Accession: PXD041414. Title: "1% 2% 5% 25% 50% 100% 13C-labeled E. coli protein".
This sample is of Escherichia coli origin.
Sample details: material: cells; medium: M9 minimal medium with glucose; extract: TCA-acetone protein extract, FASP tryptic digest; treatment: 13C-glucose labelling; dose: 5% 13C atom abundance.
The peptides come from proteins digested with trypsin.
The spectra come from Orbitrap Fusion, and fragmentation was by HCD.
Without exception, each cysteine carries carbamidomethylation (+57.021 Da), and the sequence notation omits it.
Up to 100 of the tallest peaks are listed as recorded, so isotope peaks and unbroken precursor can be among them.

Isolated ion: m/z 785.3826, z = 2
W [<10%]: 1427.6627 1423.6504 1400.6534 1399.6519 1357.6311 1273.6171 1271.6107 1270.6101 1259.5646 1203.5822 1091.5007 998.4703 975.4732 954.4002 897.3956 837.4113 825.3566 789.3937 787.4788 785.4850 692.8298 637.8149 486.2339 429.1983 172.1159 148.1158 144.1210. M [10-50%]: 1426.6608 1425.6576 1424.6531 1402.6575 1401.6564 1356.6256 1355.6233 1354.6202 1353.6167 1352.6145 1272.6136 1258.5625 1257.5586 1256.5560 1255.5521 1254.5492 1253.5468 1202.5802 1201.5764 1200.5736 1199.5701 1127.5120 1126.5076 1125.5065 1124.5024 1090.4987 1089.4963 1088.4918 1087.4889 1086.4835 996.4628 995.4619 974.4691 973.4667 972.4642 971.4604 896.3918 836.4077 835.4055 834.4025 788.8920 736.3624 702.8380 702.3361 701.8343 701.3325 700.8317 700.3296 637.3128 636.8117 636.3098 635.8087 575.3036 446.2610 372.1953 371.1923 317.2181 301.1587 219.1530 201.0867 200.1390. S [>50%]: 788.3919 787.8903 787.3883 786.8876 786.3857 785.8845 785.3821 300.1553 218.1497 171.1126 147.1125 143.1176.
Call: AVEALDHCVEEVAK
Match confidence: near certain
Other possibilities: none
Modified residues: only the fixed ones | Mass error: +0.1 ppm | Matched intensity: 80% | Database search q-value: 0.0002 | Protein: 2,3-bisphosphoglycerate-independent phosphoglycerate mutase (gpmI, Q8XDE9) | Location: 417-430 | Taxon: Escherichia coli | Observed mass: 1568.751 Da | Order taken from the database: A1-V2
Identified fragments:
143.1176,a2
144.1210,a2+i
147.1125,y1
148.1158,y1+i
171.1126,b2
172.1159,b2+i
200.1390,y2-H2O
201.0867,int(EA)
218.1497,y2
219.1530,y2+i
300.1553,b3
301.1587,b3+i
317.2181,y3
371.1923,b4
372.1953,b4+i
429.1983,int(EALD)
446.2610,y4
486.2339,y8^2
575.3036,y5
635.8087,y11^2
636.3098,y11^2+i
636.8117,y11^2+2i
637.3128,y11^2+3i
700.3296,y12^2
700.8317,y12^2+i
701.3325,y12^2+2i
701.8343,y12^2+3i
736.3624,b7
785.3821,prec^2
785.8845,prec^2+i
786.3857,prec^2+2i
786.8876,prec^2+3i
834.4025,y7
835.4055,y7+i
836.4077,y7+2i
837.4113,y7+3i
896.3918,b8
897.3956,b8+i
971.4604,y8
972.4642,y8+i
973.4667,y8+2i
974.4691,y8+3i
995.4619,b9
996.4628,b9+i
1086.4835,y9
1087.4889,y9+i
1088.4918,y9+2i
1089.4963,y9+3i
1124.5024,b10
1125.5065,b10+i
1126.5076,b10+2i
1127.5120,b10+3i
1199.5701,y10
1200.5736,y10+i
1201.5764,y10+2i
1202.5802,y10+3i
1253.5468,b11
1254.5492,b11+i
1255.5521,b11+2i
1256.5560,b11+3i
1270.6101,y11
1271.6107,y11+i
1272.6136,y11+2i
1273.6171,y11+3i
1352.6145,b12
1353.6167,b12+i
1354.6202,b12+2i
1355.6233,b12+3i
1399.6519,y12
1400.6534,y12+i
1401.6564,y12+2i
1402.6575,y12+3i
1423.6504,b13
1424.6531,b13+i
1425.6576,b13+2i
1426.6608,b13+3i